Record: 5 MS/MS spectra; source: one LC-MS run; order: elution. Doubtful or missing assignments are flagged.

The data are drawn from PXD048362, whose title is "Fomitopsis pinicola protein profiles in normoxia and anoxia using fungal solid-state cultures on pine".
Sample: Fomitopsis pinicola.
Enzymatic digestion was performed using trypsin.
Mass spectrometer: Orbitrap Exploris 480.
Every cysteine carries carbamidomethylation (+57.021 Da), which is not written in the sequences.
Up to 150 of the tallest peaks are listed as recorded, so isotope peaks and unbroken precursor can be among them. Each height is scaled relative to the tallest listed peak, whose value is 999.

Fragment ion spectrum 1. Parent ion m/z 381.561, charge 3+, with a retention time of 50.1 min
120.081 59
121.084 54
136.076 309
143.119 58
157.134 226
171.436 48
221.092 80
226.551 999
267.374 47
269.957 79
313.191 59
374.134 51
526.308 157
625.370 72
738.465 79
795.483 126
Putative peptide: ALYGLVTHLR (probable, 90%)
Modified residues: none
Chemical formula: C53H87N15O13
Bond coverage: 4 of 9
Precursor neutral mass: 1141.661 Da
Residues whose order the peaks leave open: A1-Y3, T7-R10
Peak identities: 136.076 immonium Y, 157.134 a2, 526.308 y4, 795.483 y7, 221.092 internal YG, 738.465 y6, 625.370 y5, 313.191 y5 2+

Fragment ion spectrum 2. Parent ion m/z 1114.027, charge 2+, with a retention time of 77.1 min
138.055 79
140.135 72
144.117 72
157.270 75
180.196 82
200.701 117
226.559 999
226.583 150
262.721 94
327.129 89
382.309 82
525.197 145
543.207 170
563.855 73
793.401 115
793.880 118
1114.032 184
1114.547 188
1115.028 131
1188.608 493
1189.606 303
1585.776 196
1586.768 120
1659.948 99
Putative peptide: (-17.03)-QSQTDVPYHPTYTGTVFFR (possible, 60%)
Precursor neutral mass: 2226.039 Da
Peak identities: 1188.608 y10, 1189.606 y10 M+1, 1585.776 y13, 1114.032 precursor 2+, 543.207 b5, 525.197 b5-H2O, 1586.768 y13 M+1, 793.401 y13 2+, 327.129 b3

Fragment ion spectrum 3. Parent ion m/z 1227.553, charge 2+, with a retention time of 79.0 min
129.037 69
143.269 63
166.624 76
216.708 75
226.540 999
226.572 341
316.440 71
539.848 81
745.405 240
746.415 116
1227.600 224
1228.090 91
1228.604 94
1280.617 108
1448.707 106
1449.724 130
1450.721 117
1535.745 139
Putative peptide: FSTDM(+15.99)TGYSPAGYVTDPTQMIR (possible, 60%)
Precursor neutral mass: 2453.091 Da
Peak identities: 745.405 y6, 1535.745 y14, 746.415 y6 M+1, 1280.617 y11, 1448.707 y13

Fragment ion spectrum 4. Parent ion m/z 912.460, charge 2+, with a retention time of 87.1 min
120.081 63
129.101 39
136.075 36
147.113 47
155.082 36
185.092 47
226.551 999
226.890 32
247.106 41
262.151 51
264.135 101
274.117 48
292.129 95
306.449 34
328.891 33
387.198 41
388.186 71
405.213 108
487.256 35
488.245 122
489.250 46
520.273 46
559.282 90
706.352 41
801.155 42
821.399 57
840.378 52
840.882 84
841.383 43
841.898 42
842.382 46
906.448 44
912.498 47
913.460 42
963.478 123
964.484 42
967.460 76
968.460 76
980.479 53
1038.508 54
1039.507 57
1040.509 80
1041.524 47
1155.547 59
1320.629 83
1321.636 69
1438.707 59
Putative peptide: QYLVDELGEGTVELMK (probable, 90%)
Modified residues: none
Chemical formula: C80H130N18O28S
Bond coverage: 7 of 15
Precursor neutral mass: 1822.905 Da
Residues whose order the peaks leave open: Q1-Y2, D5-L7, E9-V12, E13-M15
Peak identities: 963.478 y9, 405.213 b3, 264.135 a2, 292.129 b2, 1320.629 y12, 388.186 b3-NH3, 1321.636 y12 M+1, 274.117 b2-H2O, 147.113 y1, 520.273 y4, 906.448 y8, 964.484 y9 M+1, 387.198 b3-H2O, 129.101 y1-H2O, 136.075 immonium Y, 487.256 b4-NH3

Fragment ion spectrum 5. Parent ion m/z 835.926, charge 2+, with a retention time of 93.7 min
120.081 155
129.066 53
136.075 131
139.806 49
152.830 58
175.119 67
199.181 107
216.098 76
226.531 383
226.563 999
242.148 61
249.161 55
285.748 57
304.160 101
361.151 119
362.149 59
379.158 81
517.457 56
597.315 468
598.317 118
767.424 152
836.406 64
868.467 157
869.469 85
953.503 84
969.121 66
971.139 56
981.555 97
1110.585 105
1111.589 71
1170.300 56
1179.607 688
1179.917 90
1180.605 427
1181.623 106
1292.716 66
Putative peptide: YSQLPEFILFEER (probable, 90%)
Modified residues: none
Chemical formula: C79H115N17O23
Bond coverage: 5 of 12
Precursor neutral mass: 1669.837 Da
Residues whose order the peaks leave open: Y1-Q3, P5-E6, F7-E11
Peak identities: 1179.607 y9, 1180.605 y9 M+1, 120.081 immonium F, 136.075 immonium Y, 361.151 b3-H2O, 304.160 y2, 953.503 y7, 379.158 b3, 175.119 y1
Likely also present: LLGEFELTGIPPMPR, 2+, precursor 835.45. Ions: 597.315 y5, 767.424 y7, 868.467 y8, 981.555 y9